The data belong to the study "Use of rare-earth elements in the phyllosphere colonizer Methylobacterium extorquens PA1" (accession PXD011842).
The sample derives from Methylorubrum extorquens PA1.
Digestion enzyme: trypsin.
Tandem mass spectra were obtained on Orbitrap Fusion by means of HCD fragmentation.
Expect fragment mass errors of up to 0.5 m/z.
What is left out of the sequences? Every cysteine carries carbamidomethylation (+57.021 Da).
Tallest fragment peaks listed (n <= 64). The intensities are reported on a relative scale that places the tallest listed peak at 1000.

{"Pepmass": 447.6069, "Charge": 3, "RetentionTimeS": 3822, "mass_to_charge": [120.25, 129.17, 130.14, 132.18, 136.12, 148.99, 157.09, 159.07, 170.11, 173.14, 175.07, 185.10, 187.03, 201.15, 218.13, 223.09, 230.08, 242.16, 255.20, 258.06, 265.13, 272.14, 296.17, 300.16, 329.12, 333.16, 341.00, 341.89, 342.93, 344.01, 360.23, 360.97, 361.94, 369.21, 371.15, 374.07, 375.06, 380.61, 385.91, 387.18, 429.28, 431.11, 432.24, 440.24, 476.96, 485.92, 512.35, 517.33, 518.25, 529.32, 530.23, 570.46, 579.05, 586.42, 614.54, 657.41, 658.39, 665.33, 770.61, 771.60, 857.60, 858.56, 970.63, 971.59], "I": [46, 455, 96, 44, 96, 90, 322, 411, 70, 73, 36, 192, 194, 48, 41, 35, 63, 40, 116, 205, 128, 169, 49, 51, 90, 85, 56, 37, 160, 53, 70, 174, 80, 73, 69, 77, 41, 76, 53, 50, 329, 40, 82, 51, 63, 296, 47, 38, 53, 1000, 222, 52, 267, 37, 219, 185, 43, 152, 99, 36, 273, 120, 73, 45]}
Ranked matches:
1. LAWLSLKPVTGR (99%)
Molecular formula: C63H105N17O15; Calculated monoisotopic mass: 1339.7976 Da; Bond coverage: 10 of 11; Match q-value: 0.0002; Measured neutral mass: 1339.799 Da; Order taken from the database: T10-G11
Peak assignments: 157.09 = a2 or y1-18, 159.07 = immonium W, 175.07 = y1, 185.10 = b2, 265.13 = y5^2, 329.12 = y6^2, 333.16 = y3, 342.93 = b6^2, 371.15 = b3, 385.91 = y7^2, 429.28 = y8^2, 432.24 = y4, 485.92 = y9^2, 512.35 = y5-17, 529.32 = y5, 530.23 = y5 13C, 579.05 = y10^2, 614.54 = y11^2, 657.41 = y6, 658.39 = y6 13C, 770.61 = y7, 771.60 = y7 13C, 857.60 = y8, 858.56 = y8 13C, 970.63 = y9, 971.59 = y9 13C